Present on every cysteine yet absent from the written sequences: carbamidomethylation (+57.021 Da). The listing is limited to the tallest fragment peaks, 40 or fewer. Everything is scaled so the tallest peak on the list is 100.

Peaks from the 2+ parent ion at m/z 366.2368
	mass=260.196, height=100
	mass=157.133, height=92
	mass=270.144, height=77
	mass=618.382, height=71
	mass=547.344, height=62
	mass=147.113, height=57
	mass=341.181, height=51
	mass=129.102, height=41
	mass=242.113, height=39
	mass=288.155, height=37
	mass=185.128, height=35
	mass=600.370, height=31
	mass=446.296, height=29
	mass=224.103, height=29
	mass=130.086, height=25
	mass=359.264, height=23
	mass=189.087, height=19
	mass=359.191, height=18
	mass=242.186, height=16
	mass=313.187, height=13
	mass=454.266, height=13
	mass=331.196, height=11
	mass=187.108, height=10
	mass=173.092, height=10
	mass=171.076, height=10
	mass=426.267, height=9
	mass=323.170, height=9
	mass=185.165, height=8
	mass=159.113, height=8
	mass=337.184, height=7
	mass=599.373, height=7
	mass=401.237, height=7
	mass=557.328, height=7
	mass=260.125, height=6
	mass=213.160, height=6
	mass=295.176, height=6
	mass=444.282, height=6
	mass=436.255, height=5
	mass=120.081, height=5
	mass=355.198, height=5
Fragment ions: y1 147.113; y2 260.196; y3 359.264; y4 446.296; y5 547.344; y6 618.382; b2 185.128; y1-H2O 129.102; y1-NH3 130.086; y2-H2O 242.186; y6-H2O 600.370; b4-H2O 355.198; b5-H2O 454.266; a2 157.133; internal SV-CO 159.113; internal TS-H2O 171.076; internal AT 173.092; internal VI-CO 185.165; internal SV 187.108; internal TS 189.087; internal VI 213.160; internal ATS-H2O 242.113; internal ATS 260.125; internal TSV-H2O 270.144; internal TSV 288.155; internal ATSV 359.191; internal TSVI 401.237
Peptide matches:
  LATSVIK (fair)
  LATSVLK (speculative)
I/L variants: identical fragment masses.
Neutral mass: 730.459 Da

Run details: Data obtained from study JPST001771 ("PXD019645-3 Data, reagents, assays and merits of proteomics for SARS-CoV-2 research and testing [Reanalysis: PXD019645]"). Recorded for this sample: material: cells. Peptides were generated by digestion with trypsin. The peptides were measured on Orbitrap Fusion Lumos.